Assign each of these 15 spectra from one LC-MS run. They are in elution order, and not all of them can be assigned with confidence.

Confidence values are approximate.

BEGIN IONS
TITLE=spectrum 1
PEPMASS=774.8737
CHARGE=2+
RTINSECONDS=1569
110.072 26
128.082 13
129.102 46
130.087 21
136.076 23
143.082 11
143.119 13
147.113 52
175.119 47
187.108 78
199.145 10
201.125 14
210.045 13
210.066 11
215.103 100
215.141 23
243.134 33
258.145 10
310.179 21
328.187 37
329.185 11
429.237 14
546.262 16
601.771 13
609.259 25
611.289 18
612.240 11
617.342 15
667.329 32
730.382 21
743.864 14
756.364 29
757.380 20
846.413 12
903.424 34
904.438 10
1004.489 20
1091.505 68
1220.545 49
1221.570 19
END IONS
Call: DVIESTGNDENARK via the M+1 peak
Estimated confidence: 99%
Chemical formula: C61H102N20O27
Cleavages seen: 8 of 13
Interpreted peaks: {"147.113": "y1", "617.342": "y5", "846.413": "y7", "903.424": "y8", "1004.489": "y9", "1091.505": "y10", "546.262": "y10 2+", "1220.545": "y11", "667.329": "y12 2+", "215.103": "b2", "328.187": "b3", "129.102": "y1-H2O", "130.087": "y1-NH3", "601.771": "y11-H2O 2+", "310.179": "b3-H2O", "187.108": "a2", "215.141": "int(IE-CO)", "243.134": "int(IE)", "429.237": "int(VIES)"}

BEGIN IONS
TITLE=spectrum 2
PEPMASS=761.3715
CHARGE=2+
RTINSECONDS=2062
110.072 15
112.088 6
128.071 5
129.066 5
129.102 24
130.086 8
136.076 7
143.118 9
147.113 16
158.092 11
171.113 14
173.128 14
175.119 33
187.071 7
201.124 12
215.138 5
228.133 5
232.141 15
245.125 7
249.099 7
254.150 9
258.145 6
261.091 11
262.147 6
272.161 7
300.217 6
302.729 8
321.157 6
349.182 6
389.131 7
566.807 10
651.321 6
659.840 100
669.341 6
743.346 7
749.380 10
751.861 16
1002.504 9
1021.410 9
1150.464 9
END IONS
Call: SDGELNRGETLSSR via the M+1 peak
Estimated confidence: 90%
Chemical formula: C59H101N21O26
Cleavages seen: 6 of 13
Interpreted peaks: {"175.119": "y1", "262.147": "y2", "349.182": "y3", "749.380": "y7", "566.807": "y10 2+", "659.840": "y12 2+", "389.131": "b4", "158.092": "y1-NH3", "245.125": "y2-NH3", "1002.504": "y9-NH3", "651.321": "y12-NH3 2+", "751.861": "precursor-H2O 2+", "173.128": "int(LS-CO)", "187.071": "int(GE)", "201.124": "int(LS)", "215.138": "int(TL)", "228.133": "int(LN)", "112.088": "imm R-NH3"}

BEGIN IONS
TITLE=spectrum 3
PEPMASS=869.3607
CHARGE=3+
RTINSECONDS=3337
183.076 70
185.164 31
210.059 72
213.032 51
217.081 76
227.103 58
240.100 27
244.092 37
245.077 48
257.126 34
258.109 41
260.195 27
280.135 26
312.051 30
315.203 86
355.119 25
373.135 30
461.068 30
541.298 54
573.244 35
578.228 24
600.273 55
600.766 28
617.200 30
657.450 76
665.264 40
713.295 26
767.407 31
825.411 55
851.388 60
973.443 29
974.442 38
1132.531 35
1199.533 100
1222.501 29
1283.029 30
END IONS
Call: DEENEESVSEQEPESESEPEPAK via the M+2 peak
Estimated confidence: 90%
Chemical formula: C104H158N26O52
Cleavages seen: 6 of 22
Interpreted peaks: {"315.203": "y3", "541.298": "y5", "973.443": "y9", "1199.533": "y11", "600.273": "y11 2+", "245.077": "b2", "617.200": "b5", "217.081": "a2", "373.135": "int(EEN)", "974.442": "y9 13C"}

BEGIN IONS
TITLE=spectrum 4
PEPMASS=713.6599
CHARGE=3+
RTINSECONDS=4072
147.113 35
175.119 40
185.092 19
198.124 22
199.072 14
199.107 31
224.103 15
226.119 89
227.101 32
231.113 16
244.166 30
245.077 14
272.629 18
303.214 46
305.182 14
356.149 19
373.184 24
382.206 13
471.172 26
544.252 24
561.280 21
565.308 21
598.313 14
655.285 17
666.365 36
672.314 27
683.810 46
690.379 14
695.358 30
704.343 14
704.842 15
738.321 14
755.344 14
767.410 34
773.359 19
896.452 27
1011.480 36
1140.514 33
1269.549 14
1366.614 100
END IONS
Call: PQFGNQTPEEDETTFDRK
Estimated confidence: 99%
Chemical formula: C91H135N25O35
Cleavages seen: 14 of 17
Interpreted peaks: {"147.113": "y1", "303.214": "y2", "565.308": "y4", "666.365": "y5", "767.410": "y6", "896.452": "y7", "1011.480": "y8", "1140.514": "y9", "1269.549": "y10", "1366.614": "y11", "683.810": "y11 2+", "226.119": "b2", "373.184": "b3", "544.252": "b5", "672.314": "b6", "773.359": "b7", "655.285": "b6-NH3", "755.344": "b7-H2O", "198.124": "a2", "199.107": "int(TP)", "227.101": "int(PE)", "245.077": "int(ED)", "471.172": "int(PEED)"}

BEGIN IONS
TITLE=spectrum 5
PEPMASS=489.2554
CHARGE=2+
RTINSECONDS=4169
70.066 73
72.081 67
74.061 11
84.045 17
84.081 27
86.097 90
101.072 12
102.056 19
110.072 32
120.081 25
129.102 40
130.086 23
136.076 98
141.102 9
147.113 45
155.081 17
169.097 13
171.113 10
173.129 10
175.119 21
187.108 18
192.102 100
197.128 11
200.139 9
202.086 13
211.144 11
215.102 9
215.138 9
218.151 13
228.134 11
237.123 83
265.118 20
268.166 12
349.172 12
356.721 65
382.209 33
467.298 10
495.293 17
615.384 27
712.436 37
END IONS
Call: unassigned

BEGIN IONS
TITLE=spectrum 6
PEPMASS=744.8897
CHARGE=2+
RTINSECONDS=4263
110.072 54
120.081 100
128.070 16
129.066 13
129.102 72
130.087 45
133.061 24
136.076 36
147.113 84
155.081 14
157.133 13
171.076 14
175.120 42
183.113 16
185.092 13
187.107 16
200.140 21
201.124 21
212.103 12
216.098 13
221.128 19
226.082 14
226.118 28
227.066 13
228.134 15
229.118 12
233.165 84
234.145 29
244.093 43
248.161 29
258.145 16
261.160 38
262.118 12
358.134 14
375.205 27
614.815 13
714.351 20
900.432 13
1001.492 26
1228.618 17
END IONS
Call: LFNLTK[+58.0055]HDDVTK
Estimated confidence: 75%
Interpreted peaks: {"147.113": "y1", "248.161": "y2", "714.351": "y6", "1001.492": "y8", "1228.618": "y10", "614.815": "y10 2+", "261.160": "b2", "375.205": "b3", "129.102": "y1-H2O", "130.087": "y1-NH3", "233.165": "a2", "183.113": "int(VT-H2O)", "200.140": "int(NL-CO)", "201.124": "int(VT)", "228.134": "int(NL)", "262.118": "int(FN)", "110.072": "imm H", "120.081": "imm F"}

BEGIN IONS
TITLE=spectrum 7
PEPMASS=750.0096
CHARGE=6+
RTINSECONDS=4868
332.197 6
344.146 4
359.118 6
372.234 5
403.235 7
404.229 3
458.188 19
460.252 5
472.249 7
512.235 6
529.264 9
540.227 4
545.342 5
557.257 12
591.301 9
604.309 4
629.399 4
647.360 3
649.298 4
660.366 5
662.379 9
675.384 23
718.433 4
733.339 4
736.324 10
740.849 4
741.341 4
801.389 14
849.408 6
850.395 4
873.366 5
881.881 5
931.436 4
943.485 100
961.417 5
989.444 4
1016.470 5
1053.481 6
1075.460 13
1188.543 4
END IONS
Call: TTTVRDDDGNIISQSQTISHGNPHETDTEQYGM[+15.9949]ISSDHYK via the M+1 peak
Estimated confidence: 45%
Interpreted peaks: {"649.298": "y5", "736.324": "y6", "849.408": "y7", "1053.481": "y9", "961.417": "b9", "1075.460": "b10", "1188.543": "b11"}

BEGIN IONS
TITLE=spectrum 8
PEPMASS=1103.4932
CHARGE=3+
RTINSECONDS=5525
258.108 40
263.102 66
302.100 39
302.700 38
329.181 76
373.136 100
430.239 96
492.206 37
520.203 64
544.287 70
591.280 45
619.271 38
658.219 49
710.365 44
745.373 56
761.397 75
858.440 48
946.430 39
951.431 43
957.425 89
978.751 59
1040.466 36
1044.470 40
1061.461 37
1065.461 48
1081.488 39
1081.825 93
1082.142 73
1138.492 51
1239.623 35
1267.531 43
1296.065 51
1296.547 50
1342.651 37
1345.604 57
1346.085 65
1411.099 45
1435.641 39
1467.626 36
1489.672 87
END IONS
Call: FDEGAVVNNSTSGGGW[+31.9898]QSEDRHANPFQQNK
Estimated confidence: 35%
Interpreted peaks: {"761.397": "y6", "1239.623": "y10", "1044.470": "y18 2+", "1138.492": "y20 2+", "1296.065": "y23 2+", "1345.604": "y24 2+", "263.102": "b2", "520.203": "b5", "619.271": "b6", "946.430": "b9", "492.206": "a5", "591.280": "a6", "258.108": "int(EGA)", "302.100": "int(DEG)", "373.136": "int(DEGA)"}

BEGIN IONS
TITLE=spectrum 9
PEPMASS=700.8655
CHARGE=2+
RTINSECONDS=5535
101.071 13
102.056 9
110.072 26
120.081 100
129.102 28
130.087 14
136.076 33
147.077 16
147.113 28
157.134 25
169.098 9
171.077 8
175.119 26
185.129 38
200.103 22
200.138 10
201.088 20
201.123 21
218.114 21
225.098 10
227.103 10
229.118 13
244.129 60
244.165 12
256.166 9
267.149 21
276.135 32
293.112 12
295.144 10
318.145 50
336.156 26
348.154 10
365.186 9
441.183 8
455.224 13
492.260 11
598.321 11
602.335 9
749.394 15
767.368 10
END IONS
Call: unknown

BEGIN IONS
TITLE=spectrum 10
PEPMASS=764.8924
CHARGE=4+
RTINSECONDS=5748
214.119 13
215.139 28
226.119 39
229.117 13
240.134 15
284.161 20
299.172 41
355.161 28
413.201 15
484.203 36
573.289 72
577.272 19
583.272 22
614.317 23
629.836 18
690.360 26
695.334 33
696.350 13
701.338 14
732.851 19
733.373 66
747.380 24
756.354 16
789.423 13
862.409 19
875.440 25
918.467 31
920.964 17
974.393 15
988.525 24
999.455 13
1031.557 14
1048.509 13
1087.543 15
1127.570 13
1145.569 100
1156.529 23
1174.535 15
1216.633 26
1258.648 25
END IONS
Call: NALPDHVQIVEPQEEVLPK[+58.0055]EPHSQHK
Estimated confidence: 40%
Interpreted peaks: {"733.373": "y6", "862.409": "y7", "1048.509": "y8", "1145.569": "y9", "573.289": "y9 2+", "1258.648": "y10", "629.836": "y10 2+", "920.964": "y15 2+", "614.317": "y15 3+", "299.172": "b3", "747.380": "b7", "875.440": "b8", "988.525": "b9", "1216.633": "b11", "1127.570": "y9-H2O", "226.119": "int(PQ)", "229.117": "int(VE)", "284.161": "int(PK[+58.0055])", "355.161": "int(EPQ)", "413.201": "int(PK[+58.0055]E)", "484.203": "int(EPQE)", "577.272": "int(PDHVQ)", "583.272": "int(PQEEV)", "690.360": "int(PDHVQI)"}

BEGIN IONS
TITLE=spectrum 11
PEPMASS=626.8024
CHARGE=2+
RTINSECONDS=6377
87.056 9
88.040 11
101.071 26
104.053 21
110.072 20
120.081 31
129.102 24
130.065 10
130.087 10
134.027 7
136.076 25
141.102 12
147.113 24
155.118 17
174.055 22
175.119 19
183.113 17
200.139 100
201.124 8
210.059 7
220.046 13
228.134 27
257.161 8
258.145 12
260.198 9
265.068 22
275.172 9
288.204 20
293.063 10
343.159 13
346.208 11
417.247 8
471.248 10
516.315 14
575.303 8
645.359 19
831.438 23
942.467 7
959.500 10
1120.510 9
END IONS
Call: NIDAFGAW[+31.9898]AQK
Estimated confidence: 80%
Interpreted peaks: {"147.113": "y1", "275.172": "y2", "346.208": "y3", "228.134": "b2", "343.159": "b3", "129.102": "y1-H2O", "130.087": "y1-NH3", "257.161": "y2-H2O", "258.145": "y2-NH3", "87.056": "a1", "200.139": "a2", "88.040": "imm D", "101.071": "imm Q", "120.081": "imm F"}

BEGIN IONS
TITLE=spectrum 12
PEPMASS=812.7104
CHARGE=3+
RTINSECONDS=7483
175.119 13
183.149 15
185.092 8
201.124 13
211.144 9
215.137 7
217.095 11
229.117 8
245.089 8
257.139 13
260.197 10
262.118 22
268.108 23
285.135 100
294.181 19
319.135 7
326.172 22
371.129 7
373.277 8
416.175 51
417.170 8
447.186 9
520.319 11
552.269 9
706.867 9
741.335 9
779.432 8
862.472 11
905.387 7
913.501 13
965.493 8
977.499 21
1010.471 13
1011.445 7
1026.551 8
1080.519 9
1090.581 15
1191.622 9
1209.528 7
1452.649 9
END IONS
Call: FHMPIDLENEEDADKVEEFK via the M+1 peak
Estimated confidence: 99%
Chemical formula: C107H159N25O38S
Cleavages seen: 10 of 19
Interpreted peaks: {"294.181": "y2", "552.269": "y4", "326.172": "y5 2+", "779.432": "y6", "965.493": "y8", "1080.519": "y9", "1452.649": "y12", "1010.471": "y17 2+", "285.135": "b2", "416.175": "b3", "741.335": "b6", "1209.528": "b10-NH3", "257.139": "a2", "183.149": "int(PI-CO)", "201.124": "int(ID-CO)", "211.144": "int(PI)", "229.117": "int(ID)"}

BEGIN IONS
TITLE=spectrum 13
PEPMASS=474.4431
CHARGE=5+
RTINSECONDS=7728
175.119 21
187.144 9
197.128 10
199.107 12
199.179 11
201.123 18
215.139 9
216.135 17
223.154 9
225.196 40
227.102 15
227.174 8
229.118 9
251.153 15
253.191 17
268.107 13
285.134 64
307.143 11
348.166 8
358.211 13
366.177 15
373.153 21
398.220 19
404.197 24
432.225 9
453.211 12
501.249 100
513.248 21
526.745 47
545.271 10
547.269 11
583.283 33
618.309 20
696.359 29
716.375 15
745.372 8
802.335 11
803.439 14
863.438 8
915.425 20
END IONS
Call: FHIDSSDLHILPEFSKPPC[+57.0215]K via the M+1 peak
Estimated confidence: 99%
Chemical formula: C108H163N27O31S
Cleavages seen: 13 of 19
Interpreted peaks: {"307.143": "y2", "404.197": "y3", "501.249": "y4", "716.375": "y6", "863.438": "y7", "432.225": "y7 2+", "545.271": "y9 2+", "285.134": "b2", "398.220": "b3", "513.248": "b4", "802.335": "b7", "915.425": "b8", "526.745": "b9 2+", "583.283": "b10 2+", "199.107": "int(PE-CO)", "199.179": "int(IL-CO)", "201.123": "int(ID-CO)", "216.135": "int(SK)", "227.102": "int(PE)", "227.174": "int(IL)", "229.118": "int(ID)", "366.177": "int(HID)", "453.211": "int(HIDS)"}

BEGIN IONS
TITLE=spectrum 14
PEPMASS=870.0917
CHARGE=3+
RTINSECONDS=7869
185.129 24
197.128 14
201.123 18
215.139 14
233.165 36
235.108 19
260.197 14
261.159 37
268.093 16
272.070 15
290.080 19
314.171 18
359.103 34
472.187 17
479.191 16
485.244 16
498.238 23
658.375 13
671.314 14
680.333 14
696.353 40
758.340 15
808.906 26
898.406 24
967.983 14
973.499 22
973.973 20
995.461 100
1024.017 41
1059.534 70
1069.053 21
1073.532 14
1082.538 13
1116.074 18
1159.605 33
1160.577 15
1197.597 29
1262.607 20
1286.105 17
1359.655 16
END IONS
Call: EC[+57.0215]SIATTLDRTPPAVPSDFC[+57.0215]TIR via the M+1 peak
Estimated confidence: 99%
Chemical formula: C110H179N31O38S2
Cleavages seen: 11 of 22
Interpreted peaks: {"696.353": "y5", "898.406": "y7", "995.461": "y8", "498.238": "y8 2+", "1262.607": "y11", "1359.655": "y12", "680.333": "y12 2+", "808.906": "y14 2+", "973.499": "y17 2+", "1024.017": "y18 2+", "1059.534": "y19 2+", "1116.074": "y20 2+", "1159.605": "y21 2+", "290.080": "b2", "272.070": "b2-H2O", "359.103": "b3-H2O", "472.187": "b4-H2O", "185.129": "int(IA)", "197.128": "int(VP)", "201.123": "int(SI)", "215.139": "int(TL)"}

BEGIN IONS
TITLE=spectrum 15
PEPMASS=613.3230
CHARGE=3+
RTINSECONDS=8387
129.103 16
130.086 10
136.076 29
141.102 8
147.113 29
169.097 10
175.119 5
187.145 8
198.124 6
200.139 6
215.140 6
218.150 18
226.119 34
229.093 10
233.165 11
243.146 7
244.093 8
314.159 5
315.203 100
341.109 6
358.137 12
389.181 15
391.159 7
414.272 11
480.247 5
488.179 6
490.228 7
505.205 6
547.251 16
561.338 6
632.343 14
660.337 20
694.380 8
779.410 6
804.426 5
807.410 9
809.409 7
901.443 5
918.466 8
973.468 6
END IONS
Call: PQYTGIFINNEFVPAK
Estimated confidence: 99%
Chemical formula: C87H128N20O24
Cleavages seen: 13 of 15
Interpreted peaks: {"147.113": "y1", "218.150": "y2", "315.203": "y3", "414.272": "y4", "561.338": "y5", "804.426": "y7", "918.466": "y8", "226.119": "b2", "389.181": "b3", "490.228": "b4", "547.251": "b5", "660.337": "b6", "807.410": "b7", "129.103": "y1-H2O", "130.086": "y1-NH3", "200.139": "y2-H2O", "901.443": "y8-NH3", "198.124": "a2", "632.343": "a6", "779.410": "a7", "141.102": "int(PA-CO)", "169.097": "int(PA)", "229.093": "int(NN)", "244.093": "int(NE)", "358.137": "int(NNE)", "391.159": "int(NEF)", "505.205": "int(NNEF)", "136.076": "imm Y"}

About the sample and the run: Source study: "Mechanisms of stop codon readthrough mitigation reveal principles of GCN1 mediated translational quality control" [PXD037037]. The study's record names Caenorhabditis elegans and Homo sapiens. Proteins were cut into peptides with trypsin. Acquisition details: instrument Q Exactive HF, fragmentation HCD.